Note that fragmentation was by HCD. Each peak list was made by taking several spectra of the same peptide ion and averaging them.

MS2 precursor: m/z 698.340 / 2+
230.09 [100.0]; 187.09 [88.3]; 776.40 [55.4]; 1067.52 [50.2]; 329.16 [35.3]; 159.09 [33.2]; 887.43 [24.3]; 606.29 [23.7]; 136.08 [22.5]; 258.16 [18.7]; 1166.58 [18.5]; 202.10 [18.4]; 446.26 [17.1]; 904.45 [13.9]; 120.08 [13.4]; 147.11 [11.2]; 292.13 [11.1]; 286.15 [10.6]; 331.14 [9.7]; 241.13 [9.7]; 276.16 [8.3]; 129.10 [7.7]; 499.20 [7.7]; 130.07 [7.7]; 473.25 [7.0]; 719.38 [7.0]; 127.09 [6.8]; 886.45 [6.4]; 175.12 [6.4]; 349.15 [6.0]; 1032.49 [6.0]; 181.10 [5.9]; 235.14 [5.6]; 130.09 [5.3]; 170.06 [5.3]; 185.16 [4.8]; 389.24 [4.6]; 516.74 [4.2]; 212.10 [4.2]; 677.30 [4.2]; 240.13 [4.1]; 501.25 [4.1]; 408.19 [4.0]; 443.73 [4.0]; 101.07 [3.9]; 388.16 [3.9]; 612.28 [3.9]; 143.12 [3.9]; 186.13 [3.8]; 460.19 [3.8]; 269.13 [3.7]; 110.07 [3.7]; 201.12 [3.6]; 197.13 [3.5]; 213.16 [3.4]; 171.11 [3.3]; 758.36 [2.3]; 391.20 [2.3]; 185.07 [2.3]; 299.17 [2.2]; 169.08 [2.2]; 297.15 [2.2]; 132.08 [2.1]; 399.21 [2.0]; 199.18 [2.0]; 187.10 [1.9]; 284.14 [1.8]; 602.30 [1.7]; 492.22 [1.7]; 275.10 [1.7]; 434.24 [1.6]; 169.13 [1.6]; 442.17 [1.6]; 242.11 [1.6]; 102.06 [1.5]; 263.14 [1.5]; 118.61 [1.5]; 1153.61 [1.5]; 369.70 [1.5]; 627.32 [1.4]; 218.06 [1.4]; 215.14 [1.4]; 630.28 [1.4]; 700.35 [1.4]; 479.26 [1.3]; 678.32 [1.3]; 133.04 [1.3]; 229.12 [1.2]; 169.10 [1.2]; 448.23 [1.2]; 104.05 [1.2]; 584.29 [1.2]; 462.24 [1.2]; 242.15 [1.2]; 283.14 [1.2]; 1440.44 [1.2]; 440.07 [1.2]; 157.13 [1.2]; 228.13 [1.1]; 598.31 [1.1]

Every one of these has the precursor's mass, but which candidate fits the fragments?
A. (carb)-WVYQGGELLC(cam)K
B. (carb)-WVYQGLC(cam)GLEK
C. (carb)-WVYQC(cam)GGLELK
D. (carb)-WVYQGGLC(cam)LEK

B fits best. Matching b and y ions: 10 for A, 14 for B, 9 for C and 12 for D.

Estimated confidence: 0.99
Peak annotations: 101.07 (immonium Q) | 102.06 (immonium E) | 129.10 (y1-H2O) | 130.09 (y1-NH3) | 133.04 (immonium C(cam)) | 136.08 (immonium Y) | 143.12 (internal GL-CO) | 147.11 (y1) | 159.09 (immonium W) | 171.11 (internal GL) | 202.10 (a1) | 218.06 (internal C(cam)G) | 230.09 (b1) | 235.14 (internal VY-CO) | 263.14 (internal VY) | 276.16 (y2) | 292.13 (internal YQ) | 299.17 (internal QGL) | 329.16 (b2) | 331.14 (internal GLC(cam)) | 349.15 (internal YQG) | 388.16 (internal GLC(cam)G) | 389.24 (y3) | 391.20 (internal VYQ) | 443.73 (y8-H2O++) | 446.26 (y4) | 460.19 (internal C(cam)GLE) | 462.24 (internal YQGL) | 492.22 (b3) | 606.29 (y5) | 677.30 (b5) | 719.38 (y6) | 776.40 (y7) | 886.45 (y8-H2O) | 887.43 (y8-NH3) | 904.45 (y8) | 1067.52 (y9) | 1166.58 (y10)